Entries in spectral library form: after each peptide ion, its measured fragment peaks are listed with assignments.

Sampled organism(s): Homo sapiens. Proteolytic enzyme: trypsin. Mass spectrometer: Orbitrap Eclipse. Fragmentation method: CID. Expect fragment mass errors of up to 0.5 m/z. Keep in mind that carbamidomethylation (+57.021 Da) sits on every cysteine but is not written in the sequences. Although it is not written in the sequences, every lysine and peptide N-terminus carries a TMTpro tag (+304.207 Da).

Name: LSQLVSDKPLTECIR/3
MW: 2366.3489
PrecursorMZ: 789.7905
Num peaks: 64
418.3 11 b1
451.3 18
660.9 100 y8(2+)
661.9 10
676.5 15
718.5 15 y9(2+) or a4
732.6 18
733.5 9
739.8 9
740.6 41 b8(2+)
744.2 10
745.2 9
746.5 17 b4
747.6 8 b4 iso1
751.6 8
753.6 8
756.7 9
757.7 17
759.5 9
761.8 23
762.6 9
765.1 9
767.3 7
768.3 8
768.9 15
769.6 8
771.2 10
772.2 12
773.2 12
774.0 12
775.2 9
808.2 8
818.7 11
838.9 11
845.6 17 b5 or b10(2+)
865.2 10
866.1 8
868.2 9 y12(2+)
887.3 8
888.5 26 y7
889.5 13 y7 iso1
909.1 8
914.6 19 b6-18
918.5 11
958.5 15
960.7 10 b12(2+)
975.7 29 y14(2+)
1000.2 9
1031.7 9 b13-18(2+)
1047.6 38 b7
1048.6 13 b7 iso1
1068.6 12
1069.8 13
1097.3 17 b14(2+)
1103.9 63
1104.8 56
1105.8 77
1106.9 96
1107.8 27
1119.3 8
1320.8 7 y8
1421.8 8
1422.8 9
1423.8 7
Confidence: confident

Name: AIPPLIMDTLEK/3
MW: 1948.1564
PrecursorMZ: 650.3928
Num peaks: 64
429.1 5
451.3 42 y1
452.2 6 y1 iso1
455.4 10 b6(2+) or y5(2+)
488.2 9
489.3 11 b2
494.7 7
495.4 6
520.9 10 y6(2+) or b7(2+)
532.6 34
533.4 6
542.8 7
562.5 8
565.6 41
566.4 11
574.4 35
578.4 9 b8(2+)
580.3 57 y2
581.3 9 y2 iso1
593.7 10
598.4 10
599.4 7
600.4 6
601.4 20
602.3 10
603.4 6
604.2 30
606.2 8
607.2 6
610.4 5
614.5 9
616.5 7
619.7 25
620.5 7
622.3 6
626.8 11
627.4 20
629.0 40 b9(2+)
632.3 13
633.2 29
638.3 8
641.4 7
660.2 21
666.1 7
667.0 13
675.7 9
676.5 100 b10-18(2+)
677.4 8
685.4 24 b10(2+)
693.4 10 y3
703.9 17
736.6 14
741.1 7
742.2 12
749.7 24
750.4 15
798.5 9
808.4 6
818.9 6
861.0 44
902.4 7
903.4 7
904.4 6
909.5 8 y5 or b6
Confidence: confident

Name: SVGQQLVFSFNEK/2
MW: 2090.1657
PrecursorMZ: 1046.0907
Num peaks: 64
392.3 14 b1
451.3 20 y1
491.3 16 b2
580.3 15 y2
676.4 24 b4
677.3 11
694.4 28 y3
695.4 13 y3 iso1
804.4 31 b5
805.5 16 b5 iso1
814.7 18
841.4 26 y4
842.5 15 y4 iso1
917.5 60 b6
918.5 31 b6 iso1
928.5 68 y5
929.5 38 y5 iso1
931.8 14
945.3 16
956.8 10
973.7 17
998.5 16
999.3 12
1013.4 10
1015.5 10
1016.6 100 b7
1017.6 79 b7 iso1
1018.7 22
1020.2 11
1028.3 17
1075.5 90 y6
1076.5 65 y6 iso1
1077.5 12
1163.6 38 b8
1164.6 37
1165.9 24
1174.6 30 y7
1175.6 35
1250.6 16 b9
1251.7 15 b9 iso1
1260.3 9
1287.7 20 y8
1288.6 18 y8 iso1
1298.0 11
1380.7 18 b10-17
1415.8 12 y9
1416.8 13
1511.8 12 b11
1512.8 10 b11 iso1
1600.8 19 y11
1601.8 27
1640.8 14 b12
1641.8 25
1700.8 16
1862.9 13
1930.9 27
1931.9 31
1932.9 25
1933.9 25
1934.9 39
1935.9 38
1936.8 47
1937.9 34
1938.9 13
Confidence: confident

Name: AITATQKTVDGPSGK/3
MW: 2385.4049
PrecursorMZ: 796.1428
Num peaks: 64
376.3 5 b1
451.3 4 y1
508.4 4 y2
612.3 6
613.4 7
614.4 4
661.8 7
662.5 3
692.5 4 y4
712.4 12 b8(2+)
714.5 3
725.3 7
731.5 3 y5-18
732.5 8 y5-17
740.4 3
748.6 9 y9(2+)
749.5 66 y5
750.4 14 y5 iso1
751.5 3
760.1 4
761.8 19 b9(2+)
762.5 9 b5
763.4 3 b5 iso1
764.4 7
766.1 3
768.4 11
777.8 4
778.5 21
779.4 7
781.4 3
787.1 5
809.5 3
810.5 4
811.3 4
819.6 100 b10(2+)
820.7 3
847.8 7
848.7 3
863.7 5 y11(2+)
864.5 11 y6
865.4 5 y6 iso1
949.6 7 y13(2+)
977.7 5
978.5 7
979.5 7
1006.2 10 y14(2+)
1064.6 3 y8
1078.0 4
1079.2 6
1104.7 4
1105.8 6
1106.9 3
1107.8 6
1113.5 20
1114.3 24
1115.4 28
1116.4 40
1117.0 7
1430.7 4
1434.9 3
1435.8 4
1482.9 4
1483.9 4
1637.9 5 b10
Confidence: confident

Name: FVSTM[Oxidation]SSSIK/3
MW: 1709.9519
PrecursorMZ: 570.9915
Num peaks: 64
434.7 5
435.3 4
443.8 5 b5(2+)
450.4 6
451.3 79 y1
452.3 11
472.5 4
478.1 2
485.0 4
487.3 21 b6(2+) or y6(2+)
508.2 4
509.3 2
512.8 7
516.9 2
521.8 26 b7-18(2+)
530.9 9 b7(2+)
535.8 39
539.2 37
543.4 3
547.5 4
549.7 5
551.4 6 b2
552.3 2 b2 iso1
553.1 10
555.6 2
556.4 22
559.1 61
560.2 2
562.0 7
563.4 2
564.4 19 y2
565.3 4 y2 iso1
579.2 2
580.4 2
607.5 2
612.9 8
621.9 100
622.8 9
630.9 23
632.0 4
633.3 2
651.4 9 y3
652.4 3 y3 iso1
674.4 2
703.5 3
707.9 3
709.0 5
709.9 5
716.7 2
717.7 3
739.5 2 b4
742.4 3
776.7 2
777.9 4
778.7 2
886.3 2
980.5 4
981.6 2
983.5 3
984.5 3
985.5 3
986.5 4
1129.5 5
1130.4 2
Confidence: confident